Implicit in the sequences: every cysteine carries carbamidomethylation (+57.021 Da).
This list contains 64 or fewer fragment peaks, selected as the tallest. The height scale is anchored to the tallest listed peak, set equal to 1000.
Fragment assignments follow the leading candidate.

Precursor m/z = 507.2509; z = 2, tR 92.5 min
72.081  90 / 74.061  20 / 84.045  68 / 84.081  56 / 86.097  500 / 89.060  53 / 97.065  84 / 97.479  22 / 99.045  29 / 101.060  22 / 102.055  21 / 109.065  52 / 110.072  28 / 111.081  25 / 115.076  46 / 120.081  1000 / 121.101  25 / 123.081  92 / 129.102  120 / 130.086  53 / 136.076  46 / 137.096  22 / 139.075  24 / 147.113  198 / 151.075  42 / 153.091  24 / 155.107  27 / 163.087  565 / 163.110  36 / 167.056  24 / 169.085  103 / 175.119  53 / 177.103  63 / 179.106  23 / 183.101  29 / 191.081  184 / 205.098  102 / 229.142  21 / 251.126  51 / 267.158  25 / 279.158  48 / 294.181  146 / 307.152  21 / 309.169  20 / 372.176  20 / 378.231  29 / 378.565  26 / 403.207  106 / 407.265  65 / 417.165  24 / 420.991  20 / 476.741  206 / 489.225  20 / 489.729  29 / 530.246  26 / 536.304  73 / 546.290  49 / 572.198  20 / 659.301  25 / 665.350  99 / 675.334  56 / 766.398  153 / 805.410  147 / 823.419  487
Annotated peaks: 147.113 is y1 +K, 294.181 is y2 +F, 407.265 is y3 +L, 536.304 is y4 +E, 665.350 is y5 +E, 766.398 is y6 +T, 823.419 is y7 +G, 191.081 is b1 +(carb)-F, 129.102 is y1-H2O, 130.086 is y1-NH3, 805.410 is y7-H2O, 403.207 is y7-H2O^2, 163.087 is a1, 372.176 is int EEL, 417.165 is int GTEE, 74.061 is imm(T), 84.045 is imm(E-H2O), 84.081 is imm(K-NH3), 86.097 is imm(L/I), 102.055 is imm(E), 120.081 is imm(F)
Shortlist:
1) (carb)-FGTEELFK 0.99
Calculated monoisotopic mass: 1012.4866 Da | Precursor error: +0.7 ppm | Explained intensity: 69% | Cleavages seen: 7 of 7

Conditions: The analysed material came from Homo sapiens. Recorded for this sample: strain: U2OS; treatment: hydroxyurea; time: 2 h; extract: His10-SUMO-2 conjugate purification (denaturing). The digesting enzyme was trypsin. Dissociation method: HCD.